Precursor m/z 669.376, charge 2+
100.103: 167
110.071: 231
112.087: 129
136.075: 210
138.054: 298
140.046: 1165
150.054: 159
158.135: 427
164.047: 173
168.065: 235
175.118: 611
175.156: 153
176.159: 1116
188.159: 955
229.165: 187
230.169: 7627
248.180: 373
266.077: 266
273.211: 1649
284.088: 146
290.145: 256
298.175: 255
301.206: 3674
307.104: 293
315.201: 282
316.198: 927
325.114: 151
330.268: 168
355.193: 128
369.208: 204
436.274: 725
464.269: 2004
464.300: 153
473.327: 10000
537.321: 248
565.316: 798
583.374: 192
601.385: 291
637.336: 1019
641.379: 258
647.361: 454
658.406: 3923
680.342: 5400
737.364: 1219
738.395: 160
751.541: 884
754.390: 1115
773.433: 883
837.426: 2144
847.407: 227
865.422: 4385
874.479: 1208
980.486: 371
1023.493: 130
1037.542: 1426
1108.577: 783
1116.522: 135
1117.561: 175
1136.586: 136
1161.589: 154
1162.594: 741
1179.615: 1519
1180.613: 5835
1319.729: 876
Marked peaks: [(473.327, "y2"), (230.169, "whole tag"), (680.342, "b4"), (865.422, "b6"), (658.406, "y4"), (301.206, "b1"), (837.426, "a6"), (464.269, "b2"), (273.211, "a1"), (1037.542, "y7"), (737.364, "b5"), (874.479, "y6"), (773.433, "y5"), (565.316, "b3"), (436.274, "a2"), (601.385, "y3"), (641.379, "y4-NH3"), (537.321, "a3"), (847.407, "b6-H2O"), (136.075, "imm. Y"), (583.374, "y3-H2O")]
Suggested sequence: (+229.16)-AYTDGQPK(+229.16)
Confidence: 99%
Competing matches: none
Modified residues: a TMT 6/10/11-plex tag on the N-terminus and a TMT 6/10/11-plex tag on K8 | Elemental formula: C54[13C]8H98N12[15N]2O18 | Monoisotopic mass: 1336.7393 Da | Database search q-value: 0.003 | Peptide ends: one end was not made by the enzyme

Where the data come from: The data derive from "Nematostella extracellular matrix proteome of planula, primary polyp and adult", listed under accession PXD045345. The sample was obtained from Nematostella vectensis. The sample: material: decellularized mesoglea (extracellular matrix). Enzymatic digestion was performed using trypsin. Instrument for these spectra: Q Exactive.